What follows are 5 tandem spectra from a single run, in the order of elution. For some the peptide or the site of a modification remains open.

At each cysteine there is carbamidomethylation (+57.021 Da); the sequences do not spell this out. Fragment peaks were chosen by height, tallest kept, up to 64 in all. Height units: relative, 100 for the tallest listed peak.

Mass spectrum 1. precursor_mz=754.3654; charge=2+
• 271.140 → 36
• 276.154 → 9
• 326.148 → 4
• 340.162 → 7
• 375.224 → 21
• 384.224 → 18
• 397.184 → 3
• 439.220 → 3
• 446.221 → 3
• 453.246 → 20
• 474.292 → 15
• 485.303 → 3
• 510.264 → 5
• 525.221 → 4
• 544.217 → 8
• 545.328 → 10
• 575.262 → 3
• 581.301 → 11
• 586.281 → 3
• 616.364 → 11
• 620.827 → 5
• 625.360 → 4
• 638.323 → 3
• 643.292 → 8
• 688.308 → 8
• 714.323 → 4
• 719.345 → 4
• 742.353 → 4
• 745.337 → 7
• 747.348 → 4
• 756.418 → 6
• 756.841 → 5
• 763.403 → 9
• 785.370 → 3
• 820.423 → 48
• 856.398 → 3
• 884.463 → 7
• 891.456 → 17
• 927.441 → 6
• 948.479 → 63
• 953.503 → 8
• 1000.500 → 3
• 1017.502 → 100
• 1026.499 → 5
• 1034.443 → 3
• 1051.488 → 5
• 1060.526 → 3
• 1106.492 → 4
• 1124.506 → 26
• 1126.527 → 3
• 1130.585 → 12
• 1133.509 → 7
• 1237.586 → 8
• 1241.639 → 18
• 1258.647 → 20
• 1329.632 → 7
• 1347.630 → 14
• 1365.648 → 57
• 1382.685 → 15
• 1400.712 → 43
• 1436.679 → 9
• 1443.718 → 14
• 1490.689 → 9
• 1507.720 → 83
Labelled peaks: 276.15 = y2 +EK, 375.22 = y3 +V, 474.29 = y4 +V, 545.33 = y5 +A, 616.36 = y6 +A, 1124.51 = y11, 1237.59 = y12 +L, 1365.65 = y13 +Q, 1436.68 = y14 +A, 271.14 = b3 +AAQ, 384.22 = b4 +L, 1034.44 = b11, 1133.51 = b12 +V, 1106.49 = y11-H2O, 1347.63 = y13-H2O, 1507.72 = p
Suggested sequence: AAQLCGAGM[Dioxidation]AAVVEK
Probability: 0.90
Mass error: -0.5 ppm; From protein: Hexokinase-1 (Hk1, P17710); Residues: 886-900

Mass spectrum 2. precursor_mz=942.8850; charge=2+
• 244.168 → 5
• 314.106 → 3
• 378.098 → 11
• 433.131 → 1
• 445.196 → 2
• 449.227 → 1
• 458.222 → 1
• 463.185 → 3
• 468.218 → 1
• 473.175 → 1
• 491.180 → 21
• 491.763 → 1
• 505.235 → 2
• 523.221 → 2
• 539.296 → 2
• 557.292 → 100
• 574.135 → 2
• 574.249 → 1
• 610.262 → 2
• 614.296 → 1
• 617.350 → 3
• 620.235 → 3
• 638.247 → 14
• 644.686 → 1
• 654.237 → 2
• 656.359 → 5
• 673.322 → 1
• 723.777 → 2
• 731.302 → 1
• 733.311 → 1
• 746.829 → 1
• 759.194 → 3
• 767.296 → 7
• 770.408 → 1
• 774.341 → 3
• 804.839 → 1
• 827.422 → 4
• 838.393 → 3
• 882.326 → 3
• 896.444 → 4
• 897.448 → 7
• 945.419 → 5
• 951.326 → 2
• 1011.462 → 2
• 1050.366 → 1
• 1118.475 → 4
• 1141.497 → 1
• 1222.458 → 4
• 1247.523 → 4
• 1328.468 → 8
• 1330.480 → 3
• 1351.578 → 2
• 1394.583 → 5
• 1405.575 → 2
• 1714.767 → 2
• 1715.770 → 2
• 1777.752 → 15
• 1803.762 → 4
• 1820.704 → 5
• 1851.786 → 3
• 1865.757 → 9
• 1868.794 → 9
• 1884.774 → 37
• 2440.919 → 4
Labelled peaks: no assignments
Suggested sequence: no confident match

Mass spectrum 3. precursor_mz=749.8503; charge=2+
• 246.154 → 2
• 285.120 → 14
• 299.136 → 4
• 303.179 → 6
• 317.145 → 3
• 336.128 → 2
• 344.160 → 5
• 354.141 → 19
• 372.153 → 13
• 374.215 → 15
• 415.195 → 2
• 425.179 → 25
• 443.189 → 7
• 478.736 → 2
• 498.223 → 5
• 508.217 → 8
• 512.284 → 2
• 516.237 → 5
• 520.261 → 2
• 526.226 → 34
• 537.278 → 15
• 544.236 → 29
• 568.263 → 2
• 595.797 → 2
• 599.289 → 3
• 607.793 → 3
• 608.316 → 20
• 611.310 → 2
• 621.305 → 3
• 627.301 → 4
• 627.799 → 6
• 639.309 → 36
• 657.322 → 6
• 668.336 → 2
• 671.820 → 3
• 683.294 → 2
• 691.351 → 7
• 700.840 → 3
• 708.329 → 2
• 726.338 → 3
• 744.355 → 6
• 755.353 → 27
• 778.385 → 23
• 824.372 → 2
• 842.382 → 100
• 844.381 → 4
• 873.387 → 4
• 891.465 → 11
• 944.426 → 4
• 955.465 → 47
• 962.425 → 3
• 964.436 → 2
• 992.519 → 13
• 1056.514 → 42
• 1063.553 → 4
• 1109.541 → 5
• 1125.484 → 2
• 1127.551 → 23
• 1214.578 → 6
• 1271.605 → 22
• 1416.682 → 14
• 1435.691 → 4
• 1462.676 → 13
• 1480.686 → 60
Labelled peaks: 246.15 = y2 +AR, 303.18 = y3 +G, 374.22 = y4 +A, 537.28 = y5 +Y, 608.32 = y6 +A, 755.35 = y7 +M[Oxidation], 842.38 = y8 +S, 955.47 = y9 +L, 1056.51 = y10 +T, 1127.55 = y11 +A, 1214.58 = y12 +S, 607.79 = y12++, 1271.61 = y13 +G, 671.82 = y14++ +A, 285.12 = b4, 372.15 = b5 +S, 443.19 = b6 +A, 544.24 = b7 +T, 657.32 = b8 +L, 744.36 = b9 +S, 962.43 = b11 +M[Oxidation]A, 1125.48 = b12 +Y, 691.35 = y7-CH4SO, 778.39 = y8-CH4SO, 824.37 = y8-H2O, 891.47 = y9-CH4SO, 992.52 = y10-CH4SO, 1063.55 = y11-CH4SO, 1109.54 = y11-H2O, 599.29 = y12-NH3++, 627.30 = y13-H2O++, 627.80 = y13-NH3++, 354.14 = b5-H2O, 425.18 = b6-H2O, 526.23 = b7-H2O, 639.31 = b8-H2O, 726.34 = b9-H2O, 873.39 = b10-H2O, 944.43 = b11-H2O, 415.20 = a6, 317.15 = int GSAT
Suggested sequence: [Formyl]-AGAGSATLSM[Oxidation]AYAGAR
Probability: 0.85
Mass error: -1.4 ppm; From protein: Malate dehydrogenase, mitochondrial (Mdh2, P08249); Residues: 242-257

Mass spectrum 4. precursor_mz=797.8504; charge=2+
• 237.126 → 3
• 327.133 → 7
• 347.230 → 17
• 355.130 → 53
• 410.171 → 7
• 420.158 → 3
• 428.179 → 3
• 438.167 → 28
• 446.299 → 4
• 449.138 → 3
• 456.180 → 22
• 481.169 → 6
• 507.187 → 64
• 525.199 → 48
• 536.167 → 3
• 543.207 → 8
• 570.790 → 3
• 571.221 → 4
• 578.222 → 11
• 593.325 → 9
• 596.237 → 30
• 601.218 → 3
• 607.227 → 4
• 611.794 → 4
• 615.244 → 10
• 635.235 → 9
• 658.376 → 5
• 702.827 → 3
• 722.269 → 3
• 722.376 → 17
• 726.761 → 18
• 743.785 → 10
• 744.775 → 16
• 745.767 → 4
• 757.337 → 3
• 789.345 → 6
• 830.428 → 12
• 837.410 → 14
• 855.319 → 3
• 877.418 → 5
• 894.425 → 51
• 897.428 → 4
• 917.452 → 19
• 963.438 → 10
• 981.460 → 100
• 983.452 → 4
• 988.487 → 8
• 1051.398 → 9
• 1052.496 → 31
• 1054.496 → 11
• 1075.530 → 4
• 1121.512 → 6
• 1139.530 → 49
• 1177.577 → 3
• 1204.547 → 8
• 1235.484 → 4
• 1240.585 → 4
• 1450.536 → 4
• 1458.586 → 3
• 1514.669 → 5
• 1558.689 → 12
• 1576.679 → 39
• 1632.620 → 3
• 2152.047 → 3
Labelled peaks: 347.23 = y3 +SLK, 446.30 = y4 +V, 722.38 = y6 +EM[Oxidation], 837.41 = y7 +D, 894.43 = y8 +G, 981.46 = y9 +S, 1052.50 = y10 +A, 1139.53 = y11 +S, 1240.59 = y12 +T, 355.13 = b2 +[Formyl]-YY, 456.18 = b3 +T, 543.21 = b4 +S, 658.38 = y6-CH4SO, 830.43 = y8-CH4SO, 963.44 = y9-H2O, 1075.53 = y11-CH4SO, 1121.51 = y11-H2O, 611.79 = y12-H2O++, 438.17 = b3-H2O, 525.20 = b4-H2O, 596.24 = b5-H2O, 855.32 = b8-H2O, 327.13 = a2, 428.18 = a3, 789.35 = p-NH3++, 449.14 = int GDEM[Oxidation]
Suggested sequence: [Formyl]-YYTSASGDEM[Oxidation]VSLK
Probability: 0.90
Mass error: -0.4 ppm; From protein: Heat shock protein HSP 90-alpha (Hsp90aa1, P07901); Residues: 466-479

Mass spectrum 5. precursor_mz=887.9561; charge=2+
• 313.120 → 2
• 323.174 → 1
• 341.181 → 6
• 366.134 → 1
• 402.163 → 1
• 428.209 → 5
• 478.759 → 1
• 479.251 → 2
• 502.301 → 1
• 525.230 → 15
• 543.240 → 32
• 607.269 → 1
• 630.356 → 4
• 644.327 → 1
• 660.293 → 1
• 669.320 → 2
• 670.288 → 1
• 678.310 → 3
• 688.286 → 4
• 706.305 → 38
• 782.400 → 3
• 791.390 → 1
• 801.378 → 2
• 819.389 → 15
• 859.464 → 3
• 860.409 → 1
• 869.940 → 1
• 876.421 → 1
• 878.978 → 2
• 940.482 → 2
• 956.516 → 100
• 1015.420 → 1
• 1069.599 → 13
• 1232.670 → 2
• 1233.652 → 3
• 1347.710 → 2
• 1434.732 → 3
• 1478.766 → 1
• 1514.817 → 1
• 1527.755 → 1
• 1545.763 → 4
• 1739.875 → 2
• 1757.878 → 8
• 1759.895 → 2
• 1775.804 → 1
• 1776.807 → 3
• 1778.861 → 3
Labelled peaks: 502.30 = y4, 630.36 = y5 +Q, 859.46 = y7 +TQ, 956.52 = y8 +P, 478.76 = y8++, 1069.60 = y9 +I, 1232.67 = y10 +Y, 1347.71 = y11 +D, 1434.73 = y12 +S, 341.18 = b3 +[Formyl]-IAQ, 428.21 = b4 +S, 543.24 = b5 +D, 706.31 = b6 +Y, 819.39 = b7 +I, 1545.76 = y13-NH3, 323.17 = b3-H2O, 525.23 = b5-H2O, 688.29 = b6-H2O, 801.38 = b7-H2O, 678.31 = a6, 791.39 = a7, 402.16 = int AQSD, 669.32 = int PTQQDV
Suggested sequence: [Formyl]-IAQSDYIPTQQDVLR
Probability: 0.85
Mass error: +4.5 ppm; From protein: Guanine nucleotide-binding protein G(i) subunit alpha-2 (Gnai2, P08752); Residues: 163-177

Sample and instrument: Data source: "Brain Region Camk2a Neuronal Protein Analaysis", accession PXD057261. In terms of species, the sample is from Mus musculus. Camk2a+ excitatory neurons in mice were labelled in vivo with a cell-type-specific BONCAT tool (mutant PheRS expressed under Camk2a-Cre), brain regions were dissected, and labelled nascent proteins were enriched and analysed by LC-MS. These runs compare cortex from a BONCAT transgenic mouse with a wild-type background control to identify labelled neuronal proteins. Sample conditions: extract: BONCAT-labelled protein enrichment (DBCO beads). Enzymatic digestion was performed using trypsin. Spectra were acquired on timsTOF Pro.